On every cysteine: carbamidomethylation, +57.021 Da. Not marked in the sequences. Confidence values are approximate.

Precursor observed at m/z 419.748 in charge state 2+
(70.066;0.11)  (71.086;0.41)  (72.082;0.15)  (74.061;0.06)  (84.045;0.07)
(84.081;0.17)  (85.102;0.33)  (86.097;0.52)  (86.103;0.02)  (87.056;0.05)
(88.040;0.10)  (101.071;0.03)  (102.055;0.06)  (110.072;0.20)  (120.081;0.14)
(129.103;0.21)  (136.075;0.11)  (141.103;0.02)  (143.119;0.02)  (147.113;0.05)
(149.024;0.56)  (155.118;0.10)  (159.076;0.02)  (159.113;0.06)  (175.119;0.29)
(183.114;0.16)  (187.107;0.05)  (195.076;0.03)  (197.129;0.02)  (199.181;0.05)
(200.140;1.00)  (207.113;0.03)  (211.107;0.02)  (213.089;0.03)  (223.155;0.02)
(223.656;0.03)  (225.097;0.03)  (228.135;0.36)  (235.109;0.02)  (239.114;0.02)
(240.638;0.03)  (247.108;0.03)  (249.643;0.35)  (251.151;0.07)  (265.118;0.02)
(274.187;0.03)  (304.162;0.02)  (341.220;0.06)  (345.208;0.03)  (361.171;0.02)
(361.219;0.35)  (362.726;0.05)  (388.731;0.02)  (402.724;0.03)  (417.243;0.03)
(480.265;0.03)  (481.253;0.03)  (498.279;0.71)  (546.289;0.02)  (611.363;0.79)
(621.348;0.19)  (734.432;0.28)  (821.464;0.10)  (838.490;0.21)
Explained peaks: 175.119 y1+ +R, 274.187 y2+ +V, 361.219 y3+ +S, 498.279 y4+ +H, 249.643 y4++, 611.363 y5+ +L, 362.726 y6++ +L, 228.135 b2+ +NL, 341.220 b3+ +L, 480.265 y4-H2O+, 481.253 y4-NH3+, 240.638 y4-H2O++, 211.107 b2-NH3+, 87.056 a1+, 200.140 a2+, 838.490 parent+, 159.113 int SV-CO, 187.107 int SV, 223.155 int LH-CO, 225.097 int HS, 251.151 int LH, 72.082 imm. V, 86.097 imm. L/I, 110.072 imm. H
Best match: NLLHSVR (0.99)
Formula: C36H63N13O10; Calculated mass: 837.4821 Da; Backbone bonds with an ion: 6 of 6; Protein: fumarate hydratase (BJF96_g5367, A0A2J8D115); Location: 412-418; Organism: Verticillium dahliae; Measured neutral mass: 837.481 Da; Order taken from the database: none

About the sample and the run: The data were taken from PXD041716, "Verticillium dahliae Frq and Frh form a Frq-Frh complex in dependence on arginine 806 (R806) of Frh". The specimen is from Verticillium dahliae JR2. Mycelia grown 2 days in simulated xylem medium in light; GFP-trap pull-down; chloroform-methanol extraction; trypsin digestion with RapiGest; StageTip cleanup; LC-MS/MS on Q Exactive HF (HCD); MaxQuant/Perseus label-free analysis. Sample details: strain: JR2; material: mycelium; medium: simulated xylem medium; time: 2 days; extract: GFP pull-down eluate. Peptides were generated by digestion with trypsin. The data come from Q Exactive HF. The peak lists were processed by MaxQuant, which moves fragments of known charge to their 1+ m/z.